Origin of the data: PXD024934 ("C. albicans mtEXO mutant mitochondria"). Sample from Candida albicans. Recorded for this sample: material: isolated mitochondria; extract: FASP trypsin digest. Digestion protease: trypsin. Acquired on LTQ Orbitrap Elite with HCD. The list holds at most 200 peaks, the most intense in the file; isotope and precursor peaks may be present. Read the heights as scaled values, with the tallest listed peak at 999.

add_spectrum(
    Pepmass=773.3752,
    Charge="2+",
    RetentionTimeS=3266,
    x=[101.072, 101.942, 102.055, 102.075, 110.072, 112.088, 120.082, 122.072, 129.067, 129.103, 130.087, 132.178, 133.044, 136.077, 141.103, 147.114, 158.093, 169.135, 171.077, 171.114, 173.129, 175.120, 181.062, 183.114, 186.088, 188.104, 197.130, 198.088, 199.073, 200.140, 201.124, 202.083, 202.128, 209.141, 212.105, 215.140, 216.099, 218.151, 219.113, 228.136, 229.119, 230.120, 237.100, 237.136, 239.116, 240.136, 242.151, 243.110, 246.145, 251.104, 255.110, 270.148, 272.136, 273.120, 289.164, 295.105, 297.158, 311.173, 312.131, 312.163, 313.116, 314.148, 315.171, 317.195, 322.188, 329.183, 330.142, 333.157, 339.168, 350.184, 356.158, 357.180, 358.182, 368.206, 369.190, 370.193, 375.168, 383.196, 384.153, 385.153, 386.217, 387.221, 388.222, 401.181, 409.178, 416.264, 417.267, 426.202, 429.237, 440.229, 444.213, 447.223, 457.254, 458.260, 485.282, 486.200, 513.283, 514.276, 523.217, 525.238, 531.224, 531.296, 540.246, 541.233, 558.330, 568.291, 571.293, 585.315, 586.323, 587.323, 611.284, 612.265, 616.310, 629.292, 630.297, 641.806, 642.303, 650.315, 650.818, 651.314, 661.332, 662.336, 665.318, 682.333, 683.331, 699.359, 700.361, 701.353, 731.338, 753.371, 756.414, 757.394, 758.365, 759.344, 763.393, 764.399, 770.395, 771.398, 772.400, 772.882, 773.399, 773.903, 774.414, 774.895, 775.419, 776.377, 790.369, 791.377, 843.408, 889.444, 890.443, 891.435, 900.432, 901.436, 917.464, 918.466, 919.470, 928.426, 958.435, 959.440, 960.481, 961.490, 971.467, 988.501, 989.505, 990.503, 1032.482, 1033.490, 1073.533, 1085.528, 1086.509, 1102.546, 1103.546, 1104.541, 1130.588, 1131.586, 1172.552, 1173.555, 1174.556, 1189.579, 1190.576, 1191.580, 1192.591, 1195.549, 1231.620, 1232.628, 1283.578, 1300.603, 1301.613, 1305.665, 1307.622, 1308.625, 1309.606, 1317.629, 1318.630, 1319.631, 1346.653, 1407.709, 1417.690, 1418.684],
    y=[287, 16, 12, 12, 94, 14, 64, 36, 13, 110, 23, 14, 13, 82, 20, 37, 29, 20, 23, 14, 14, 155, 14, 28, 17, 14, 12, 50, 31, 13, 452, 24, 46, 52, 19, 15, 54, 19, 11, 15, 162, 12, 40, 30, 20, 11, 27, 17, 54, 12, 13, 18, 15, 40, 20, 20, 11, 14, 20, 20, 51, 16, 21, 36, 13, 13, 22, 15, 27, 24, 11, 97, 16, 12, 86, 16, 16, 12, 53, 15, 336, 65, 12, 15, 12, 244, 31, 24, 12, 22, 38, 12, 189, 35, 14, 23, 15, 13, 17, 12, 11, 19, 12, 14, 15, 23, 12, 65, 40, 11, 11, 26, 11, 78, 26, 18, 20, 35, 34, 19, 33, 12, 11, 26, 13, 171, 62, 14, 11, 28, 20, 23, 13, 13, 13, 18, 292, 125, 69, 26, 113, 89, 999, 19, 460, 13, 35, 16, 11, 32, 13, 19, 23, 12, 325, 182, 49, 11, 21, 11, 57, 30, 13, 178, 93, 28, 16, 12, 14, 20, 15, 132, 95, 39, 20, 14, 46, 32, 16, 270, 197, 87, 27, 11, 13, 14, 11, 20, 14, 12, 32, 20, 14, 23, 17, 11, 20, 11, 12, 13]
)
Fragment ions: 175.120 (y1 +R), 289.164 (y2 +N), 386.217 (y3 +P), 457.254 (y4 +A), 585.315 (y5 +Q), 699.359 (y6 +N), 770.395 (y7 +A), 917.464 (y8 +F), 988.501 (y9 +A), 1102.546 (y10 +N), 1189.579 (y11 +S), 1317.629 (y12 +Q), 229.119 (b2 +DL), 357.180 (b3 +Q), 444.213 (b4 +S), 629.292 (b6 +NA), 158.093 (y1-NH3), 272.136 (y2-NH3), 368.206 (y3-H2O), 369.190 (y3-NH3), 440.229 (y4-NH3), 568.291 (y5-NH3), 682.333 (y6-NH3), 753.371 (y7-NH3), 900.432 (y8-NH3), 971.467 (y9-NH3), 1085.528 (y10-NH3), 1172.552 (y11-NH3), 1300.603 (y12-NH3), 650.315 (y12-H2O(2+)), 339.168 (b3-H2O), 426.202 (b4-H2O), 540.246 (b5-H2O), 541.233 (b5-NH3), 611.284 (b6-H2O), 612.265 (b6-NH3), 201.124 (a2), 329.183 (a3), 186.088 (internal NA), 188.104 (internal QS-CO), 198.088 (internal QS-H2O), 202.083 (internal SN), 212.105 (internal PN), 216.099 (internal QS), 219.113 (internal AF), 242.151 (internal LQ), 243.110 (internal NQ), 255.110 (internal SNA-H2O), 273.120 (internal SNA), 297.158 (internal QAP), 312.131 (internal QSN-H2O), 314.148 (internal ANQ), 330.142 (internal QSN), 333.157 (internal NAF), 401.181 (internal QSNA), 101.072 (immonium Q), 112.088 (immonium R-NH3), 120.082 (immonium F), 102.075 (immonium Q iso1), 202.128 (a2 iso1), 230.120 (b2 iso1), 358.182 (b3 iso1), 370.193 (y3-NH3 iso1), 387.221 (y3 iso1), 388.222 (y3 iso2), 458.260 (y4 iso1), 586.323 (y5 iso1), 587.323 (y5 iso2), 630.297 (b6 iso1), 650.818 (y12-H2O(2+) iso1), 651.314 (y12-H2O(2+) iso2), 683.331 (y6-NH3 iso1), 700.361 (y6 iso1), 771.398 (y7 iso1), 772.400 (y7 iso2), 901.436 (y8-NH3 iso1), 918.466 (y8 iso1), 919.470 (y8 iso2), 989.505 (y9 iso1), 990.503 (y9 iso2), 1103.546 (y10 iso1), 1104.541 (y10 iso2), 1173.555 (y11-NH3 iso1), 1174.556 (y11-NH3 iso2), 1190.576 (y11 iso1), 1191.580 (y11 iso2), 1192.591 (y11 iso3), 1301.613 (y12-NH3 iso1), 1318.630 (y12 iso1), 1319.631 (y12 iso2)
Match: DLQSNAFANQAPNR [high, 99%]
Modified residues: none
Share of listed intensity explained: 58%
Bond coverage: 12 of 13
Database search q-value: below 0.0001
Protein match: Zinc finger CHCC-type domain-containing protein (CAALFM_C208650WA, Q59Y38)
Taxon: Candida albicans
Residues whose order the peaks leave open: D1-L2